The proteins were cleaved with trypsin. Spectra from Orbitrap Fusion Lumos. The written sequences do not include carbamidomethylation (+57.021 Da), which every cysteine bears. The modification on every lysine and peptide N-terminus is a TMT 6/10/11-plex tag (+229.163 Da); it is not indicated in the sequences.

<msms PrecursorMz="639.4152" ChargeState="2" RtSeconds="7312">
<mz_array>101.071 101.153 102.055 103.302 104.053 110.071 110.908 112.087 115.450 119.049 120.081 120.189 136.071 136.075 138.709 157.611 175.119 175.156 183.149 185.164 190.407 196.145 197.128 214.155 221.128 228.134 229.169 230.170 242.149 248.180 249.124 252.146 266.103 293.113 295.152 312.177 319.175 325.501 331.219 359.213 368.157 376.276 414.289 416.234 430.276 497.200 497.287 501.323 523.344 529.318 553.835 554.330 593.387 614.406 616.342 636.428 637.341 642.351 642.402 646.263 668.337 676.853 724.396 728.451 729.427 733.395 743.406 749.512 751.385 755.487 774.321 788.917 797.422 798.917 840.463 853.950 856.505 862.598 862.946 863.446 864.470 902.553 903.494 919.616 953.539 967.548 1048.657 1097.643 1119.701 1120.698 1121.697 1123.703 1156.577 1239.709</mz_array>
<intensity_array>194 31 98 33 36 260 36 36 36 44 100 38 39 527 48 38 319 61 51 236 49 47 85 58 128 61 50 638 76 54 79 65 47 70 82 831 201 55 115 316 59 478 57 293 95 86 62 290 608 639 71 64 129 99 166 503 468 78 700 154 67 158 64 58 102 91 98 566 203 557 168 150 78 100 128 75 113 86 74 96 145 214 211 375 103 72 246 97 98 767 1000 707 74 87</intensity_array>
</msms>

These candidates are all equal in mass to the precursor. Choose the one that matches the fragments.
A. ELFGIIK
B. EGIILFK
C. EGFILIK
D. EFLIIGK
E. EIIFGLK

B, peptide EGIILFK.

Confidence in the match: 99%
Fragment matches: y1 at 376.276; y2 at 523.344; y3 at 636.428; y4 at 749.512; y5 at 862.598; y6 at 919.616; b1 at 359.213; b2 at 416.234; b3 at 529.318; b4 at 642.402; b5 at 755.487; b6 at 902.553; a1 at 331.219; a3 at 501.323; a4 at 614.406; immonium E at 102.055; immonium F at 120.081; cleaved tag at 230.170